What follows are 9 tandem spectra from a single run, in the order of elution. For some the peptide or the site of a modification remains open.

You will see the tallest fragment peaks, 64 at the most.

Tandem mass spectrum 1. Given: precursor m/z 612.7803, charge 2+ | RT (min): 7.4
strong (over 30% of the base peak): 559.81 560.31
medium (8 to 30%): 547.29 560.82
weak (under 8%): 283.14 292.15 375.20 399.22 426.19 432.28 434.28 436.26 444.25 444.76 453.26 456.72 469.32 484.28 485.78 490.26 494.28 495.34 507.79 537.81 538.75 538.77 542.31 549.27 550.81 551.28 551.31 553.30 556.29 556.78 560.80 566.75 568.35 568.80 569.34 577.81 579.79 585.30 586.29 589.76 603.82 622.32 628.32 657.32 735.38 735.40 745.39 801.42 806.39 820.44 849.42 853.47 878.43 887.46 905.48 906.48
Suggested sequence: FSGNSTAPSNSR
Estimated probability: 0.90
Competing matches: none
Protein: Serine/threonine-protein kinase BUR1 (SGV1, A6ZX37)
Peak assignments: 560.31 -> y5; 603.82 -> prec-H2O 2+

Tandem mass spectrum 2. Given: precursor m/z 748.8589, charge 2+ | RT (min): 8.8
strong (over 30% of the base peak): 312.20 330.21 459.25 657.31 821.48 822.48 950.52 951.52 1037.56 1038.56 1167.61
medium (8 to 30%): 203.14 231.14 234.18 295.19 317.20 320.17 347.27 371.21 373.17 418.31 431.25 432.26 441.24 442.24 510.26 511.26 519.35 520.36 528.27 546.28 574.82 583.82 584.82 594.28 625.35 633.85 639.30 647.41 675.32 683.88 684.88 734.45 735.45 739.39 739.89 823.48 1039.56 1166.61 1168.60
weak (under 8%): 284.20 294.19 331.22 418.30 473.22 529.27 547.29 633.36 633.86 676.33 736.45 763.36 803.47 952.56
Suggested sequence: TEDIPEHWKEGR
Estimated probability: 0.60
Competing matches: something unlisted (0.40)
Peak assignments: 203.14 -> a2; 231.14 -> b2; 431.25 -> a4; 441.24 -> b4-H2O; 459.25 -> b4; 528.27 -> a5; 633.36 -> b10 2+; 633.86 -> y10 2+; 675.32 -> y5; 676.33 -> y5 isotope; 739.89 -> prec-H2O 2+; 1038.56 -> y8; 1039.56 -> y8 isotope

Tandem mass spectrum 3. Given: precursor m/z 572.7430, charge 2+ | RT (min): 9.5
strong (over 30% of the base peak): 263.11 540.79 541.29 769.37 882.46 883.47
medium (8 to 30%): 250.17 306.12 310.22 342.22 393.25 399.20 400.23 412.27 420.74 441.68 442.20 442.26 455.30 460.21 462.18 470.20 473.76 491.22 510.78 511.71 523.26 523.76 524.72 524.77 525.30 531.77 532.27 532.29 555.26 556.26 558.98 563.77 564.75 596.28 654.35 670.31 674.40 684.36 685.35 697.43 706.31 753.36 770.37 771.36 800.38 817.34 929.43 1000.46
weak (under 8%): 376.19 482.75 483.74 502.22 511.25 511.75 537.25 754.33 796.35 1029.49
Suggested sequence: DM[Oxidation]EYLSGGEK
Estimated probability: 0.90
Competing matches: none
Protein: Structural maintenance of chromosomes protein 1 (SMC1, P32908)
Peak assignments: 263.11 -> b2; 460.21 -> y5-NH3; 537.25 -> b4-H2O; 555.26 -> b4; 563.77 -> prec-H2O 2+; 753.36 -> y7; 882.46 -> y8; 883.47 -> y8 isotope; 1029.49 -> y9

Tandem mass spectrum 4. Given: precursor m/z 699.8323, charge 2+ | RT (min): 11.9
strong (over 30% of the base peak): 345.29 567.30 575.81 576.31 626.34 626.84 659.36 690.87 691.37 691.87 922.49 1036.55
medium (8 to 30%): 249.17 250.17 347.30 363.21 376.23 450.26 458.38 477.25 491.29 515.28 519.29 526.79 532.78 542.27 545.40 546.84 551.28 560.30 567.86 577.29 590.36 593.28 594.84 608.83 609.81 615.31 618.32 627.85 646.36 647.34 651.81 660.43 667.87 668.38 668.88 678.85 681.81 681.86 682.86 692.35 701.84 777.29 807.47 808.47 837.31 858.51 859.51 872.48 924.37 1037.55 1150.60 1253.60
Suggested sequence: FTNNDM[Oxidation]DSIVVK
Estimated probability: 0.99
Competing matches: none
Protein: Vacuolar amino acid transporter 1 (AVT1, P47082)
Peak assignments: 249.17 -> b2; 345.29 -> y3; 363.21 -> b3; 458.38 -> y4; 477.25 -> b4; 545.40 -> y5; 575.81 -> y10 2+; 626.34 -> y11 2+; 660.43 -> y6; 690.87 -> prec-H2O 2+; 807.47 -> y7; 837.31 -> b7-NH3; 922.49 -> y8; 924.37 -> b8-NH3; 1036.55 -> y9; 1037.55 -> y9 isotope; 1150.60 -> y10

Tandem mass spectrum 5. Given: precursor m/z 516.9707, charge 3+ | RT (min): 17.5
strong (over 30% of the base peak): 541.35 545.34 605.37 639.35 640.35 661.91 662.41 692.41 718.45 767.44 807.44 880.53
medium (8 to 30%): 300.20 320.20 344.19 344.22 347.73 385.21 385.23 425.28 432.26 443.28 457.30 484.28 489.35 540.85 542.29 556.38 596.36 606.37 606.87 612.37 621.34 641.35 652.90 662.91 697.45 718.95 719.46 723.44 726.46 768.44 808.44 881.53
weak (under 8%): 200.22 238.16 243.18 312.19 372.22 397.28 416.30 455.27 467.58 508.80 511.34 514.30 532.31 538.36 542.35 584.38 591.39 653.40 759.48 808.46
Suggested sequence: LNGLKIEGYTLVTK
Estimated probability: 0.80
Competing matches: something unlisted (0.20)
Peak assignments: 200.22 -> a2; 320.20 -> b6 2+; 443.28 -> y4-NH3; 545.34 -> b10 2+; 621.34 -> b6-H2O; 639.35 -> b6; 640.35 -> b6 isotope; 718.45 -> y13 2+

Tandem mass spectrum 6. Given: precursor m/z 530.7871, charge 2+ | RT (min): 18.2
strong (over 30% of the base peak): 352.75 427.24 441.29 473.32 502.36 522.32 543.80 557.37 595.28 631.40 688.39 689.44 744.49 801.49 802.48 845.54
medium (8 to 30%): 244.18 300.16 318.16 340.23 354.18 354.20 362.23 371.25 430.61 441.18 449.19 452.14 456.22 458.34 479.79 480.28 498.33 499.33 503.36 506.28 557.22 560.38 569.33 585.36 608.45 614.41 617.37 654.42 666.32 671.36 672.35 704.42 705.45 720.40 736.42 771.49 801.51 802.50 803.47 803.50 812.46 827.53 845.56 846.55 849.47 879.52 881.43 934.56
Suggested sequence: unknown

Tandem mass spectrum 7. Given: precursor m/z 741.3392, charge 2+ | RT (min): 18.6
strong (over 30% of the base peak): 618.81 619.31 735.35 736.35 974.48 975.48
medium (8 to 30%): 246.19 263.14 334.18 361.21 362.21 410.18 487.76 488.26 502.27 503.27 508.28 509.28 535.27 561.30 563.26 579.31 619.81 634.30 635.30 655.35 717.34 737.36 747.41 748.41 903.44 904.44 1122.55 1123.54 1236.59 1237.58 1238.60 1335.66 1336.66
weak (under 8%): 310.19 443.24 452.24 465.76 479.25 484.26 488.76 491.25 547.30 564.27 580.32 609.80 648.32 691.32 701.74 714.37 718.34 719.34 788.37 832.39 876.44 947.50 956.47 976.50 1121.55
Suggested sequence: no confident match

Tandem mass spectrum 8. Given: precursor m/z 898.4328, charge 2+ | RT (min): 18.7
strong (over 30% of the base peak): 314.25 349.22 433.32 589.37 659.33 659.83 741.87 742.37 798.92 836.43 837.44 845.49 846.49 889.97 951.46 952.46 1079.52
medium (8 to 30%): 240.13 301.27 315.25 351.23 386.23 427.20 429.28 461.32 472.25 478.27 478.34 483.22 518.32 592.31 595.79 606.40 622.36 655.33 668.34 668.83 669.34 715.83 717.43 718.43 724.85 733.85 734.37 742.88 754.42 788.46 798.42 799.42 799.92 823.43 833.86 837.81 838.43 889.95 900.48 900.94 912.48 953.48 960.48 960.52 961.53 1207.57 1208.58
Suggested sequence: SILFQQQDPFNESSR
Estimated probability: 0.99
Competing matches: none
Protein: Vacuolar membrane protease (PFF1, P38244)
Peak assignments: 314.25 -> b3; 349.22 -> y3; 433.32 -> a4; 461.32 -> b4; 478.34 -> y4; 589.37 -> b5; 592.31 -> y5; 668.34 -> y11 2+; 717.43 -> b6; 741.87 -> y12 2+; 798.42 -> y13 2+; 836.43 -> y7; 837.44 -> y7 isotope; 845.49 -> b7; 951.46 -> y8; 952.46 -> y8 isotope; 960.52 -> b8; 1079.52 -> y9; 1207.57 -> y10

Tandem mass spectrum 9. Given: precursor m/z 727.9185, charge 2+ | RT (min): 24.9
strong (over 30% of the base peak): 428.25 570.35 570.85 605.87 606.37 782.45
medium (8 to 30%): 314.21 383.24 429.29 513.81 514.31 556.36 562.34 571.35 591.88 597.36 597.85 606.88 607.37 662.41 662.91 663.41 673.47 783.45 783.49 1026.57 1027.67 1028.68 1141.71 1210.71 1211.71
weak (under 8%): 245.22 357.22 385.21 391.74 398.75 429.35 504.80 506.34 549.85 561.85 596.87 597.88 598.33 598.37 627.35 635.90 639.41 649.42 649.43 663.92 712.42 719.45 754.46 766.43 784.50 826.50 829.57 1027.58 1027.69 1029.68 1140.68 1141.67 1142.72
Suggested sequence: GRTIADIQKDLPK
Estimated probability: 0.80
Competing matches: something unlisted (0.20)
Peak assignments: 357.22 -> y3; 428.25 -> b4; 514.31 -> y9 2+; 570.85 -> y10 2+; 597.36 -> b6-NH3; 606.37 -> b11 2+; 1027.67 -> y9; 1140.68 -> y10; 1141.67 -> y10 isotope

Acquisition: Species: Saccharomyces cerevisiae. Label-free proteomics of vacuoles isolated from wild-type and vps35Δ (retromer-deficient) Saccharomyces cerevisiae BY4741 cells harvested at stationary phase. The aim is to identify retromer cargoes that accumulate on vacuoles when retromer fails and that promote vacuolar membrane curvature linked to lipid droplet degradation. Vacuoles isolated from stationary-phase yeast cells; label-free LC-MS/MS acquired on Orbitrap Eclipse and timsTOF Pro for cross-validation. Conditions of this sample: strain: BY4741; material: isolated vacuoles; genotype: wild type; time: stationary phase. Protease: trypsin. Fragment masses are of low resolution, good to about 0.5 m/z.